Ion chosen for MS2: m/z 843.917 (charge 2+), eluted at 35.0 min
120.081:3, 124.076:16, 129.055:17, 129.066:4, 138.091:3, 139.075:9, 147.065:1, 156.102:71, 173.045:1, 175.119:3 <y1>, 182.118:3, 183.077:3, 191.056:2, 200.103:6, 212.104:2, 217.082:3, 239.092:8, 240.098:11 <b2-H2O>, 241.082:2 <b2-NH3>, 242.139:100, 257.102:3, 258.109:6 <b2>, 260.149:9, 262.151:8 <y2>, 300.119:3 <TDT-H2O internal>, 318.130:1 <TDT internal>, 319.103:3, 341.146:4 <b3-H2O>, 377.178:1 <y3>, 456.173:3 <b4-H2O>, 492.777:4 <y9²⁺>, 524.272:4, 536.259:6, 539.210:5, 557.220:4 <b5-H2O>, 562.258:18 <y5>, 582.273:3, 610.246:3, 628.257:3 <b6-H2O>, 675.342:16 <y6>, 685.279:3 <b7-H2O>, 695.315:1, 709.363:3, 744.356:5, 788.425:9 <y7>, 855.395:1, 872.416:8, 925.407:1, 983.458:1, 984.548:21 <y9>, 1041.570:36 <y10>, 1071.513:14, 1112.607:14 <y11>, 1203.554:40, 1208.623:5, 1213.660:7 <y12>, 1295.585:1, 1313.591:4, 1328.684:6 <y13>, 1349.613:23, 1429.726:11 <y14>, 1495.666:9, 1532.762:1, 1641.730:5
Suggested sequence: EQTDTAGPVIIGQDSR (very high)
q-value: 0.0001; Protein: Phosphoglucosamine mutase (glmM, P73648); Protein positions: 63-78; Precursor neutral mass: 1685.819 Da

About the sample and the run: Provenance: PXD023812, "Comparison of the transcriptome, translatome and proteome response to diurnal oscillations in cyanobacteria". Species sampled: Synechocystis sp. PCC 6803 substr. GT-I. Experimental condition: strain: PCC 6803 substrain GT-I; material: cells; medium: BG-11; setting: turbidostat photobioreactor, artificial day-night light regime, 7% CO2. Proteolysis: trypsin. Acquisition: HCD on Q Exactive HF.